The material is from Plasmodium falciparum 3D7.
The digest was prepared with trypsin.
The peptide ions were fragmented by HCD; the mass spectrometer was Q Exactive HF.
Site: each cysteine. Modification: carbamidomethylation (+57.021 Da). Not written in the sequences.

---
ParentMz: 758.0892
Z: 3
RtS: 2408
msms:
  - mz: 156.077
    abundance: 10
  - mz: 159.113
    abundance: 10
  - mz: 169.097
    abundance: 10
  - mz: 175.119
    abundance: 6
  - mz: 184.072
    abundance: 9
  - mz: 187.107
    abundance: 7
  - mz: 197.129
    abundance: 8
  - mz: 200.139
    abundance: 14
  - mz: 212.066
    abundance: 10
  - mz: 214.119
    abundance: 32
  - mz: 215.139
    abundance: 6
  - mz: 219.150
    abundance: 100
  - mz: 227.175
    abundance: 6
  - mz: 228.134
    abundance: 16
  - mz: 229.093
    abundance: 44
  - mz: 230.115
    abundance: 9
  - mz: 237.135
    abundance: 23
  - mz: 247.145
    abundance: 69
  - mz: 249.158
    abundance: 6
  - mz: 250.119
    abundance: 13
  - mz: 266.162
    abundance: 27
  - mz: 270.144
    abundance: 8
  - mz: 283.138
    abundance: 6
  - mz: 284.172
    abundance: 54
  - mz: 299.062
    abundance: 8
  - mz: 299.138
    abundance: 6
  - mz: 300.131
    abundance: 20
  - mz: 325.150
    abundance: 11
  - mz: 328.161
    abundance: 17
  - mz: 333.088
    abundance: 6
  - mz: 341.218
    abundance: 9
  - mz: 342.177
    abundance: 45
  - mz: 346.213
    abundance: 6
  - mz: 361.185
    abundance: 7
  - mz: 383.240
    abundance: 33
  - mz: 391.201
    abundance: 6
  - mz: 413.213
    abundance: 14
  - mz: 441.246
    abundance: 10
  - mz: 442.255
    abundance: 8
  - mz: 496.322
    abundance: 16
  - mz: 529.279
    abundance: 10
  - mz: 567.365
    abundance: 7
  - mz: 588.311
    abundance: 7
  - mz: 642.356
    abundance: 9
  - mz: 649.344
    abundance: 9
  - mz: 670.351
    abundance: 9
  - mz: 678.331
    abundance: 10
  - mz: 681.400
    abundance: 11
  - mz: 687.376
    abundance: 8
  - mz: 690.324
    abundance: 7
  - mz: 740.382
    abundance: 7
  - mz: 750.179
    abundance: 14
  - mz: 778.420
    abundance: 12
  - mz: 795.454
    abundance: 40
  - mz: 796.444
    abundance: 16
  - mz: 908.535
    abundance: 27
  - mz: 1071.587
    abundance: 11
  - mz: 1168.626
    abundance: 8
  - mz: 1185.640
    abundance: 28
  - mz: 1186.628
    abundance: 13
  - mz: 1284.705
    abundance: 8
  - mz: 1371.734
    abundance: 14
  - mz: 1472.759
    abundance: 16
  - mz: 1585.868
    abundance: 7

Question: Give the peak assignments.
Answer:
- y2, 284.17
- y3, 383.24
- y4, 496.32
- y5, 567.37
- y6, 681.40
- y7, 795.45
- y8, 908.54
- y9, 1071.59
- y10, 1185.64
- y11, 1284.71
- y12, 1371.73
- y13, 1472.76
- y14, 1585.87
- b2, 247.15
- b3, 346.21
- b6, 687.38
- y2-18, 266.16
- y7-17, 778.42
- y10-17, 1168.63
- b6-17, 670.35
- a2, 219.15
- internal SV-28, 159.11
- internal SV-18, 169.10
- internal SV, 187.11
- internal LT-18, 197.13
- internal NL-28, 200.14
- internal VN, 214.12
- internal LT, 215.14
- internal LL, 227.18
- internal NL, 228.13
- internal NN, 229.09
- internal VH, 237.14
- internal NNA, 300.13
- internal VNN, 328.16
- internal NLL, 341.22
- internal NNL, 342.18
- internal FVN, 361.19
- internal NYI, 391.20
- internal INNA, 413.21
- internal VNNL, 441.25

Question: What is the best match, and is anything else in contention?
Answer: VFVNNLLTSVNYINNAIVHK
Match probability: 99%
Other possibilities: nothing close

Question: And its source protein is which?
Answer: 26S proteasome regulatory subunit RPN3, putative (PF3D7_1338100, A0A5K1K9F3), residues 29 to 48.

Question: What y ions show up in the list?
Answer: y2, y3, y4, y5, y6, y7, y8, y9, y10, y11, y12, y13 and y14.

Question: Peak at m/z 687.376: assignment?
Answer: The signal at m/z 687.376 corresponds to b6, namely the first 6 residues (VFVNNL), charge 1+.